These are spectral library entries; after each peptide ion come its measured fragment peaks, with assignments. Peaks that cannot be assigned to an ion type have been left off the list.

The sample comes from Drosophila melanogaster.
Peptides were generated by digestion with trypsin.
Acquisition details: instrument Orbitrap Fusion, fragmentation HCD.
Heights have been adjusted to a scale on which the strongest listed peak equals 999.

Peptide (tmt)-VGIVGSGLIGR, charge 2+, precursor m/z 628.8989
158.092,67 = y1-NH3;
175.119,198 = y1;
215.114,82 = y2-NH3;
230.170,999 = whole tag;
232.140,51 = y2;
301.243,229 = a1;
315.166,32 = GSGL internal;
328.198,47 = y3-NH3;
329.238,194 = b1;
345.224,31 = y3;
386.260,170 = b2;
471.349,97 = a3;
499.344,215 = b3;
598.412,124 = b4;
619.892,44 = parent-H2O(2+);
642.357,22 = y7-NH3;
655.434,60 = b5;
659.383,140 = y7;
742.467,48 = b6;
758.452,176 = y8;
781.477,25 = b7-H2O;
799.488,340 = b7;
871.536,60 = y9;
884.576,91 = a8;
912.572,250 = b8;
928.558,456 = y10;
1025.655,55 = b9
Assignment confidence: 99%